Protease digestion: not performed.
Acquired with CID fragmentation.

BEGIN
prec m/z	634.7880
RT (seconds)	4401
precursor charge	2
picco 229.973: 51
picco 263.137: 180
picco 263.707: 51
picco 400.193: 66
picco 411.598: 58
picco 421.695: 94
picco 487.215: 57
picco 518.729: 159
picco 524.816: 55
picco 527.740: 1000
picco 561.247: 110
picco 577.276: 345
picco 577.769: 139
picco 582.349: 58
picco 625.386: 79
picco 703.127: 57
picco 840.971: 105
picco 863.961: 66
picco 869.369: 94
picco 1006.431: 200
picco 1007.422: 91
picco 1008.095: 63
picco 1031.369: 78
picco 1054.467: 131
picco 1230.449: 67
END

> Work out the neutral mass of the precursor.
The value is 1267.561 Da, the product of (m/z − 1.00728) and 2.

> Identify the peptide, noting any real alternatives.
DVPDHAAYHPF
Conf.: 99%
Lower-ranked matches: none close

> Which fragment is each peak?
263.137 [y_2], 400.193 [y_3], 421.695 [y_7 2+], 1054.467 [y_9], 527.740 [y_9 2+], 577.276 [y_10 2+], 869.369 [b_8], 1006.431 [b_9], 518.729 [y_9-H2O 2+]

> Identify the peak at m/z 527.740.
Ion y_9 2+ is the peak at m/z 527.740: the last 9 residues (PDHAAYHPF), charge 2+.

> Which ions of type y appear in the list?
y2, y3, y7, y9 and y10.

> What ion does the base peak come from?
The peak at m/z 527.740 is the ion y_9 2+, which here means the last 9 residues (PDHAAYHPF), charge 2+.

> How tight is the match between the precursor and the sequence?
From the calculated m/z, 634.7884, an error of -0.6 ppm follows.